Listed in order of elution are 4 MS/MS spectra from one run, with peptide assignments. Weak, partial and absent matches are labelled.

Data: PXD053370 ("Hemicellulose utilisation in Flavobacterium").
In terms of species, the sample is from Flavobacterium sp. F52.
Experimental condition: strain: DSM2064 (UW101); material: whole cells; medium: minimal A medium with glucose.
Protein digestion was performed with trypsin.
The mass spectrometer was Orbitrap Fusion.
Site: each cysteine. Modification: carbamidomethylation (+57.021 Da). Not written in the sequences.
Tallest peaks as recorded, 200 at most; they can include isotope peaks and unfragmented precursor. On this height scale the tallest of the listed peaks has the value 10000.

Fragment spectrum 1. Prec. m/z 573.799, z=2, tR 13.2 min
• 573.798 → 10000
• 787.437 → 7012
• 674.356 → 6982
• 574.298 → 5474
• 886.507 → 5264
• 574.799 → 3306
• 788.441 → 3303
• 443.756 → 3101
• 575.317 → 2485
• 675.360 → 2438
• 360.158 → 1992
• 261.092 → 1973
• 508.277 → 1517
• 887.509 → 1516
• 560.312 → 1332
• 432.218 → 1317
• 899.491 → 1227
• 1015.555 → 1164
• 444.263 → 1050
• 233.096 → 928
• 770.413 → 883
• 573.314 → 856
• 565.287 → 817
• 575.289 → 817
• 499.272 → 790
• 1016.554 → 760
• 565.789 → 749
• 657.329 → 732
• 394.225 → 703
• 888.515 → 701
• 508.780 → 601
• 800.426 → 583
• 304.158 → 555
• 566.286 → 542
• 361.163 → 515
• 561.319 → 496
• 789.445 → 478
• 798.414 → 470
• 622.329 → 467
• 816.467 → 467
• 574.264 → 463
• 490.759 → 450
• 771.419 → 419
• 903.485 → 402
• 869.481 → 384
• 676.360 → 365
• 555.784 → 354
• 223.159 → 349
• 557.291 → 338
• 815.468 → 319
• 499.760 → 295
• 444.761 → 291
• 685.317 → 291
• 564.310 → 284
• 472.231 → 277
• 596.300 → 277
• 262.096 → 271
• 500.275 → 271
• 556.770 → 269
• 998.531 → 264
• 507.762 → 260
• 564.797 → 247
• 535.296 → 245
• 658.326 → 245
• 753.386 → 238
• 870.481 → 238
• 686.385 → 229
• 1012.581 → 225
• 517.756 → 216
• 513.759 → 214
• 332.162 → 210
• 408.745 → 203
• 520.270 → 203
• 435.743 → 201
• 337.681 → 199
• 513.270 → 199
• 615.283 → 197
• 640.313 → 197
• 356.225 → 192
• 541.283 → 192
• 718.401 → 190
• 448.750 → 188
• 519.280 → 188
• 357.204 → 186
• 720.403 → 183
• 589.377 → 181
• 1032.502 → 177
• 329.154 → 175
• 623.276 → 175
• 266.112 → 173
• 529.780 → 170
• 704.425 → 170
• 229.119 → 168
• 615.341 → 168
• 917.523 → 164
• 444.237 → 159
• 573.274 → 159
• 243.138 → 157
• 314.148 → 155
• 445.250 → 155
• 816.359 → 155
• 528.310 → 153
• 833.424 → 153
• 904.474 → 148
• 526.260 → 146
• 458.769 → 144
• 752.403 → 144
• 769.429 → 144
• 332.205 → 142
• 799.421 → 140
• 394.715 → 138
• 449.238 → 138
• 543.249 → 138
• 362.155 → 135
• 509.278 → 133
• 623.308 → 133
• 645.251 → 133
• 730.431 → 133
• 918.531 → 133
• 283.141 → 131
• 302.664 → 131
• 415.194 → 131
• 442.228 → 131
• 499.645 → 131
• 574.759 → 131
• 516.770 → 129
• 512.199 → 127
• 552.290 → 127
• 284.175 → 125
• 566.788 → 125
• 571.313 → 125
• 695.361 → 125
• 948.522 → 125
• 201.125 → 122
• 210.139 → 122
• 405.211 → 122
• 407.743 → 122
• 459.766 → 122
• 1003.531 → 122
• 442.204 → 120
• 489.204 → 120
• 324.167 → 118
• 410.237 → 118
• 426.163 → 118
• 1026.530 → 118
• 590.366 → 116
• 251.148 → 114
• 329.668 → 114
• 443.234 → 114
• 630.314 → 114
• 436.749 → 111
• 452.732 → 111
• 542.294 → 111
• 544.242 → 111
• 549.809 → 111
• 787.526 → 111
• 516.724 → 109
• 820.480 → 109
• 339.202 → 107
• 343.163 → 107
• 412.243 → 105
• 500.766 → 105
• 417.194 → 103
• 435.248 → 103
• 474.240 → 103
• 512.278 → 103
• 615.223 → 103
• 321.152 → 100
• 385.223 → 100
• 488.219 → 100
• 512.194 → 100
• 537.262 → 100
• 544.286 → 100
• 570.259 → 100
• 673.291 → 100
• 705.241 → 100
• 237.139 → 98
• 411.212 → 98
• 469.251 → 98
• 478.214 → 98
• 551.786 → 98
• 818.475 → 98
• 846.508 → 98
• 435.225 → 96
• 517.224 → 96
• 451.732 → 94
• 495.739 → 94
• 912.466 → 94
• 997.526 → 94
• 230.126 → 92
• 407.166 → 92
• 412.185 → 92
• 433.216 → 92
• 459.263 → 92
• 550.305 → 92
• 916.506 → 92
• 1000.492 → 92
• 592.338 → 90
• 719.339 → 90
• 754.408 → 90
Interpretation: MEVLNKQER (0.99)
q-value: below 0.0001
Peak labels: [(229.119, "internal-EV"), (233.096, "a2"), (261.092, "b2"), (262.096, "b2 isotope"), (304.158, "y2"), (332.162, "a3"), (337.681, "y5++"), (356.225, "internal-LNK"), (360.158, "b3"), (361.163, "b3 isotope"), (385.223, "y6-H2O++"), (394.225, "y6++"), (415.194, "y3-NH3"), (432.218, "y3"), (435.248, "y7-NH3++"), (443.756, "y7++"), (499.272, "y8-H2O++"), (499.760, "y8-NH3++"), (508.277, "y8++"), (508.780, "y8++ isotope"), (509.278, "y8++ 2nd isotope"), (542.294, "y4-H2O"), (560.312, "y4"), (561.319, "y4 isotope"), (564.797, "precursor-H2O++"), (565.287, "precursor-NH3++"), (565.789, "precursor-NH3++ isotope"), (566.286, "precursor-NH3++ 2nd isotope"), (566.788, "precursor-NH3++ 3rd isotope"), (570.259, "b5-NH3"), (573.798, "precursor++"), (574.298, "precursor++ isotope"), (574.799, "precursor++ 2nd isotope"), (657.329, "y5-NH3"), (674.356, "y5"), (675.360, "y5 isotope"), (676.360, "y5 2nd isotope"), (769.429, "y6-H2O"), (770.413, "y6-NH3"), (771.419, "y6-NH3 isotope"), (787.437, "y6"), (788.441, "y6 isotope"), (789.445, "y6 2nd isotope"), (869.481, "y7-NH3"), (870.481, "y7-NH3 isotope"), (886.507, "y7"), (887.509, "y7 isotope"), (888.515, "y7 2nd isotope"), (997.526, "y8-H2O"), (998.531, "y8-NH3"), (1015.555, "y8"), (1016.554, "y8 isotope")]

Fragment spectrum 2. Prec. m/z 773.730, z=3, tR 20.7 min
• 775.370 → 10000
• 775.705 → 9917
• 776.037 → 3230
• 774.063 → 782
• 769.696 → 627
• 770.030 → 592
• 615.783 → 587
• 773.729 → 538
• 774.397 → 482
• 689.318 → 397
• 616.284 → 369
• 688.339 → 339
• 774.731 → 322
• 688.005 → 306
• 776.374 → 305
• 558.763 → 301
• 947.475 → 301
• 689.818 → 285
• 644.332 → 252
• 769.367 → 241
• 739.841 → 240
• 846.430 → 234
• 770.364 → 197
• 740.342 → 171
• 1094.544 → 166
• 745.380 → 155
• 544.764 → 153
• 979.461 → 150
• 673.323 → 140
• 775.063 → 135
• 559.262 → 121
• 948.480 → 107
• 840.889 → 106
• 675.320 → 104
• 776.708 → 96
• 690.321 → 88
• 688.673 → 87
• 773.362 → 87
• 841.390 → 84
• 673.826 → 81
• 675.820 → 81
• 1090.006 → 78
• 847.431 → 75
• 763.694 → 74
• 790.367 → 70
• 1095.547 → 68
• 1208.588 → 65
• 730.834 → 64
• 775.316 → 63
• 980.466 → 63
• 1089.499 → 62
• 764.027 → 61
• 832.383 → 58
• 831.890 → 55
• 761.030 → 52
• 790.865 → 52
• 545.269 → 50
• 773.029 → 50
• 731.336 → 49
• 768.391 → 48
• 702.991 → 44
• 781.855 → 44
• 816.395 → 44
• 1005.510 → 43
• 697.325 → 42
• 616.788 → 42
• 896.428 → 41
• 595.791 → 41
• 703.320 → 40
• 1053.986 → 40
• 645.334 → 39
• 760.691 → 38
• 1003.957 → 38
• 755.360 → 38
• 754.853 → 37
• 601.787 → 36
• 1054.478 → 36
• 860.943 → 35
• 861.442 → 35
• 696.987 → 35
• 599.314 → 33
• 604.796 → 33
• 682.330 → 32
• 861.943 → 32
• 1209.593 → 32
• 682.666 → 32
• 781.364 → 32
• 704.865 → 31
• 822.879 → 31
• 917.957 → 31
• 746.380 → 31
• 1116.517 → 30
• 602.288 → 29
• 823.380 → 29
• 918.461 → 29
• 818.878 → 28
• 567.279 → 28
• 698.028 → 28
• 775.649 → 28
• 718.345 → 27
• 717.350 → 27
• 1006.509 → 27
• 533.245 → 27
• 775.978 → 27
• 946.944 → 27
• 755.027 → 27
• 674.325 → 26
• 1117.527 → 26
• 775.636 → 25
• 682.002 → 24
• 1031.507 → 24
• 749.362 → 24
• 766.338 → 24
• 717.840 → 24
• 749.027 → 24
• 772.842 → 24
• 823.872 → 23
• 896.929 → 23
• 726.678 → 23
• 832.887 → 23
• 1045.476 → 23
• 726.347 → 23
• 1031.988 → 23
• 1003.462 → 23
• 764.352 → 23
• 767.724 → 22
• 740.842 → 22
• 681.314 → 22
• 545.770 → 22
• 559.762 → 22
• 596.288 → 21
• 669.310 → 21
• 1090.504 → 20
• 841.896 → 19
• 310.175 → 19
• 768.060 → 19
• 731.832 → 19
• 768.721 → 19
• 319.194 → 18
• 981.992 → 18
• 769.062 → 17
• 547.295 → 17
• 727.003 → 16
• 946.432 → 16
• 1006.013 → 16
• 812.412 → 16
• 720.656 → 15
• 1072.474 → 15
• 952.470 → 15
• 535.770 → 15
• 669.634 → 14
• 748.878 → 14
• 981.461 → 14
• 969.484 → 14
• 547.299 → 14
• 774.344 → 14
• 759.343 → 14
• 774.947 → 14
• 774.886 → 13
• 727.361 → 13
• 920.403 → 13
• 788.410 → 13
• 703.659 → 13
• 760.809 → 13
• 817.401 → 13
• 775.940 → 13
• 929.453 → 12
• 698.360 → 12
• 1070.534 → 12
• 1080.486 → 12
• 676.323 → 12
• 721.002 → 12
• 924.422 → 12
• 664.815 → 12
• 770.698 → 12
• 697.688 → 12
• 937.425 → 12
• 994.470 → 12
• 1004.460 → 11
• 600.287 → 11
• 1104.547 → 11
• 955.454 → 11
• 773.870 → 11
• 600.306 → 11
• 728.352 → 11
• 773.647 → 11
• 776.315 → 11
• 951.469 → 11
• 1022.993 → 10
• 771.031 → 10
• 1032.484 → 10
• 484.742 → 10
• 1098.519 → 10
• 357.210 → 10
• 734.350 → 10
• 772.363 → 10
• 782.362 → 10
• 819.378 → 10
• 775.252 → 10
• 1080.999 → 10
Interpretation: IDKQNPQSPIQTSLSKEDYK (0.60)
Peak labels: [(310.175, "y2"), (357.210, "b3"), (535.770, "y9++"), (599.314, "b5"), (704.865, "y12++"), (767.724, "precursor-H2O+++"), (768.060, "precursor-H2O+++ isotope"), (768.391, "precursor-H2O+++ 2nd isotope"), (768.721, "precursor-H2O+++ 3rd isotope"), (769.367, "y6"), (770.364, "y6 isotope"), (773.729, "precursor+++"), (774.063, "precursor+++ isotope"), (774.397, "precursor+++ 2nd isotope"), (774.731, "precursor+++ 3rd isotope"), (812.412, "y14++"), (860.943, "y15++"), (861.442, "y15++ isotope"), (861.943, "y15++ 2nd isotope"), (917.957, "y16++"), (918.461, "y16++ isotope"), (951.469, "y8-H2O"), (952.470, "y8-NH3"), (969.484, "y8"), (981.992, "y17++"), (1005.510, "b18++"), (1006.013, "b18++ isotope"), (1006.509, "b18++ 2nd isotope"), (1070.534, "y9"), (1094.544, "y19-H2O++"), (1104.547, "b10-NH3")]

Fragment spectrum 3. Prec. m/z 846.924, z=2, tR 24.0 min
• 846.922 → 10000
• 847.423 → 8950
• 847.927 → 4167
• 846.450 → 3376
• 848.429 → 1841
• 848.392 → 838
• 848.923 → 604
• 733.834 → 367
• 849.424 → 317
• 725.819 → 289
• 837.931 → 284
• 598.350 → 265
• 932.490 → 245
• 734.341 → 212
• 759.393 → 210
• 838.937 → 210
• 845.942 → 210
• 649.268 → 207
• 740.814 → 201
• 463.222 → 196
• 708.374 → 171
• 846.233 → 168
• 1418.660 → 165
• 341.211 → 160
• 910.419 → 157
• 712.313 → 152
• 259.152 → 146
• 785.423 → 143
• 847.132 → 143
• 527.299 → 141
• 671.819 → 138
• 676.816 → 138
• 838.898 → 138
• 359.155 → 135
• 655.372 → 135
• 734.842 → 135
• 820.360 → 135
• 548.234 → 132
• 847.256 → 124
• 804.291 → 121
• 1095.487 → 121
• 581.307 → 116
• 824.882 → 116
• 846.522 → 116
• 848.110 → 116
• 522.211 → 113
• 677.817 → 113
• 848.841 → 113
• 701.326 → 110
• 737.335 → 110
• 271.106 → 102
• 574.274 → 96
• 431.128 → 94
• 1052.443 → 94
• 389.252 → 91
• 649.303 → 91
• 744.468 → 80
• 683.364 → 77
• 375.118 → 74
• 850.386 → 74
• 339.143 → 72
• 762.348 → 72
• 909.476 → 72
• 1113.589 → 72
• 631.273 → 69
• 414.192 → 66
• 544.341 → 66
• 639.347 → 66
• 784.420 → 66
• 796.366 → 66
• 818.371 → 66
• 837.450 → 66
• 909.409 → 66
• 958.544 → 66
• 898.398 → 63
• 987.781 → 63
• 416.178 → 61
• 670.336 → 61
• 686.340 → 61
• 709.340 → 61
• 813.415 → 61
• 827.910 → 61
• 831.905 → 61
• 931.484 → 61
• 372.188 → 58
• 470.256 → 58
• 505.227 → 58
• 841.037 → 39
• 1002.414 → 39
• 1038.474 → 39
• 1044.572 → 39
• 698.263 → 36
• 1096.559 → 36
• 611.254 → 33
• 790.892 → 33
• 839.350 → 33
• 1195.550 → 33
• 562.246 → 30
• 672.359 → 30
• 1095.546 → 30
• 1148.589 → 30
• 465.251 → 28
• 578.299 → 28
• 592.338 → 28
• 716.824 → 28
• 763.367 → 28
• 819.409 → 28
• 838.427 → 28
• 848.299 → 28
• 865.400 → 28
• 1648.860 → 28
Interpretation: LLNEKGEFLSGDDGAK (0.99)
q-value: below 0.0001
Peak labels: [(341.211, "b3"), (372.188, "y4-H2O"), (470.256, "b4"), (505.227, "y5"), (562.246, "y6"), (598.350, "b5"), (631.273, "y7-H2O"), (649.268, "y7"), (655.372, "b6"), (676.816, "y13++"), (701.326, "b13-NH3++"), (733.834, "y14++"), (734.341, "y14++ isotope"), (734.842, "y14++ 2nd isotope"), (762.348, "y8"), (784.420, "b7"), (837.931, "precursor-H2O++"), (838.427, "precursor-H2O++ isotope"), (846.922, "precursor++"), (847.423, "precursor++ isotope"), (847.927, "precursor++ 2nd isotope"), (909.409, "y9"), (931.484, "b8"), (1038.474, "y10"), (1044.572, "b9"), (1095.487, "y11"), (1113.589, "b10-H2O"), (1418.660, "b13")]

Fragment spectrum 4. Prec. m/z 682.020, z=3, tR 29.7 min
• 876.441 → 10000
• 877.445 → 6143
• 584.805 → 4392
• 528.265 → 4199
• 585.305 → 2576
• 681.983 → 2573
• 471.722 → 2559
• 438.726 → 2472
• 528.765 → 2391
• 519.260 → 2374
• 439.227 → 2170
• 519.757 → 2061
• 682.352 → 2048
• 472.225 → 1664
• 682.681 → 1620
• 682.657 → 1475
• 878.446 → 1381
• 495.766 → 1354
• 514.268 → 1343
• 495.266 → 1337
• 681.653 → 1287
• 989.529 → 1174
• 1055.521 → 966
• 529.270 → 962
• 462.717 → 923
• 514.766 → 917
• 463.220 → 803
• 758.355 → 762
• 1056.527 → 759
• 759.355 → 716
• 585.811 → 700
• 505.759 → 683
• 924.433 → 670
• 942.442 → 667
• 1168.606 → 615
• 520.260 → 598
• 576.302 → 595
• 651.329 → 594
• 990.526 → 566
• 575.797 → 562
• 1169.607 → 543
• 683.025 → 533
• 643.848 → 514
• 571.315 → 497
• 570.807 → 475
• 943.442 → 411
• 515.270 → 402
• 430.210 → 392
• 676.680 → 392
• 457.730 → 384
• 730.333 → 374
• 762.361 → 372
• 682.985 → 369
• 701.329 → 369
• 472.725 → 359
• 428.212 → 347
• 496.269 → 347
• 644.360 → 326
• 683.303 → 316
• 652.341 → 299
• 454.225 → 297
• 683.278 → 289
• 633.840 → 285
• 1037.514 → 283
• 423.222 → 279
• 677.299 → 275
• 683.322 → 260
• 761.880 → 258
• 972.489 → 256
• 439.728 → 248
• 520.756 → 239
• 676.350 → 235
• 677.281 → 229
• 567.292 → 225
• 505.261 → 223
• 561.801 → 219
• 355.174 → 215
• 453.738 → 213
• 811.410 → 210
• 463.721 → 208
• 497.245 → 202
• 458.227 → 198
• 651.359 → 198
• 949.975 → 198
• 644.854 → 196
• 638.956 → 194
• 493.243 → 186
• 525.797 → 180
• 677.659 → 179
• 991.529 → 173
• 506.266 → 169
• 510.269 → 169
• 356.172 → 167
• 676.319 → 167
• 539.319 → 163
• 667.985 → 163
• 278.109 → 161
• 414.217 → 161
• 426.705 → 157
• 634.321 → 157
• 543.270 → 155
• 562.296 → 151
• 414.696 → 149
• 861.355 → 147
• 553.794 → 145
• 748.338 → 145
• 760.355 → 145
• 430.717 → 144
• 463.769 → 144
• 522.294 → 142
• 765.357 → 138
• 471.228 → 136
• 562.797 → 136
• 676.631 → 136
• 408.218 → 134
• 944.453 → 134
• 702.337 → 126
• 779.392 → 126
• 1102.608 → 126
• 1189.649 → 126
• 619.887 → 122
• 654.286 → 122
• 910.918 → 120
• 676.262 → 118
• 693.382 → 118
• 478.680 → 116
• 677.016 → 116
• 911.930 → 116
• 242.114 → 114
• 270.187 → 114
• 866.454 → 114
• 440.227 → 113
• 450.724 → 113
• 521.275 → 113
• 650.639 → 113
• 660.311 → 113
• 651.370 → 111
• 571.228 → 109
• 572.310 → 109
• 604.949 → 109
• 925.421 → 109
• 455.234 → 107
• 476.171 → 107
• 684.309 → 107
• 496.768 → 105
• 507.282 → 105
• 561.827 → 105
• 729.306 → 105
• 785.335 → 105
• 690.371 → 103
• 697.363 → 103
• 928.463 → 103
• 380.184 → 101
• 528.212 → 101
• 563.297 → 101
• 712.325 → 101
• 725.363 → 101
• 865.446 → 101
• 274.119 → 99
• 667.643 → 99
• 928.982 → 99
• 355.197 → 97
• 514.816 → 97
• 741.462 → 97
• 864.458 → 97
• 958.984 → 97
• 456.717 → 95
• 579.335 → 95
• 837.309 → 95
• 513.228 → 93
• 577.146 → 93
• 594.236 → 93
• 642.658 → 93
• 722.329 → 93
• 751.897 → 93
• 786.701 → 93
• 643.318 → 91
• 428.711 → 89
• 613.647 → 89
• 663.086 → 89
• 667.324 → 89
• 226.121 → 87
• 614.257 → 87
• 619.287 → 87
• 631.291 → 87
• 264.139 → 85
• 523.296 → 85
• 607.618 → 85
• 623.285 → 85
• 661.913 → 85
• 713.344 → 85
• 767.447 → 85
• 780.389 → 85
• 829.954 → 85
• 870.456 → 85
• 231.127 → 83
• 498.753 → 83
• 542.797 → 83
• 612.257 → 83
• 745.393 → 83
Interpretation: KHNYSAGPSILPQEVFEK (0.99)
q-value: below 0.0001
Protein: Phosphoserine aminotransferase (serC, A0A444VUA8)
Location: 3-20
Peak labels: [(242.114, "internal-GPS"), (355.197, "internal-GPSI"), (423.222, "y3"), (428.212, "b8++"), (428.711, "b8++ isotope"), (430.210, "y7-NH3++"), (438.726, "y7++"), (439.227, "y7++ isotope"), (439.728, "y7++ 2nd isotope"), (440.227, "y7++ 3rd isotope"), (454.225, "internal-PQEV"), (462.717, "b9-H2O++"), (463.220, "b9-H2O++ isotope"), (463.721, "b9-H2O++ 2nd isotope"), (471.722, "b9++"), (472.225, "b9++ isotope"), (472.725, "b9++ 2nd isotope"), (495.266, "y8++"), (495.766, "y8++ isotope"), (496.269, "y8++ 2nd isotope"), (496.768, "y8++ 3rd isotope"), (505.261, "y4-NH3"), (515.270, "a4"), (519.260, "b10-H2O++"), (519.757, "b10-H2O++ isotope"), (520.260, "b10-H2O++ 2nd isotope"), (522.294, "y4"), (523.296, "y4 isotope"), (528.265, "b10++"), (528.765, "b10++ isotope"), (529.270, "b10++ 2nd isotope"), (542.797, "y9-H2O++"), (543.270, "b4"), (575.797, "b11-H2O++"), (576.302, "b11-NH3++"), (584.805, "b11++"), (585.305, "b11++ isotope"), (585.811, "b11++ 2nd isotope"), (643.848, "y11++"), (651.329, "y5"), (676.350, "precursor-NH3+++"), (676.680, "precursor-NH3+++ isotope"), (677.016, "precursor-NH3+++ 2nd isotope"), (697.363, "b13++"), (701.329, "b6"), (702.337, "b6 isotope"), (730.333, "internal-PQEVFE"), (758.355, "b7"), (759.355, "b7 isotope"), (760.355, "b7 2nd isotope"), (761.880, "b14++"), (762.361, "y6-NH3"), (779.392, "y6"), (780.389, "y6 isotope"), (811.410, "b15++"), (876.441, "y7"), (877.445, "y7 isotope"), (878.446, "y7 2nd isotope"), (924.433, "b9-H2O"), (925.421, "b9-NH3"), (942.442, "b9"), (943.442, "b9 isotope"), (944.453, "b9 2nd isotope"), (949.975, "y17-NH3++"), (972.489, "y8-NH3"), (989.529, "y8"), (990.526, "y8 isotope"), (991.529, "y8 2nd isotope"), (1037.514, "b10-H2O"), (1055.521, "b10"), (1056.527, "b10 isotope"), (1102.608, "y9"), (1168.606, "b11"), (1169.607, "b11 isotope"), (1189.649, "y10")]